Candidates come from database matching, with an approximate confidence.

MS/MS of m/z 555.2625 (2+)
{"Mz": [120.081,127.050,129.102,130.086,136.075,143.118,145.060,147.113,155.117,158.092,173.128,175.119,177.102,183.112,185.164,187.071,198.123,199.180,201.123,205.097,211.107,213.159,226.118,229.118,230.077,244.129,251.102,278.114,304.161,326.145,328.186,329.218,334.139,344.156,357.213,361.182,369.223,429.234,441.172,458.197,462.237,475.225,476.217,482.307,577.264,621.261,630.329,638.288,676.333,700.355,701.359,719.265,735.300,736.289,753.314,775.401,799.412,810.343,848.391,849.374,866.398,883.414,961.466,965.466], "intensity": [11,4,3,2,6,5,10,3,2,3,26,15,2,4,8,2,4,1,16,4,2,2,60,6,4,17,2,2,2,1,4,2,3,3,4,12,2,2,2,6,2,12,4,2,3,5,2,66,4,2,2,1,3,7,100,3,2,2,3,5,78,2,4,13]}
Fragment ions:
| m/z | ion |
|---|---|
| 175.12 | y1 |
| 304.16 | y2 |
| 361.18 | y3 |
| 475.23 | y4 |
| 638.29 | y5 |
| 753.31 | y6 |
| 866.40 | y7 |
| 965.47 | y8 |
| 145.06 | b1 |
| 244.13 | b2 |
| 357.21 | b3 |
| 158.09 | y1-NH3 |
| 344.16 | y3-NH3 |
| 458.20 | y4-NH3 |
| 621.26 | y5-NH3 |
| 735.30 | y6-H2O |
| 736.29 | y6-NH3 |
| 848.39 | y7-H2O |
| 849.37 | y7-NH3 |
| 226.12 | b2-H2O |
| 329.22 | a3 |
| 185.16 | int(VI-CO) |
| 187.07 | int(GE) |
| 201.12 | int(ID-CO) |
| 213.16 | int(VI) |
| 229.12 | int(ID) |
| 278.11 | int(YN) |
| 328.19 | int(VID) |
| 136.08 | immonium Y |
Putative peptide: (carb)-TVIDYNGER
Est. probability: 0.99
PTMs: carbamylation on the N-terminus | Molecular formula: C46H72N14O18 | Backbone bonds with an ion: 8 of 8 | Source protein: Protein disulfide-isomerase (P4HB, P07237) | Precursor neutral mass: 1108.510 Da

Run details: This one is from Homo sapiens. Experimental condition: run type: fraction series; strain: HEK293; material: cells; dose: 250 µg peptide; fraction: 01. For digestion, trypsin was used. Fragment ions were generated by HCD.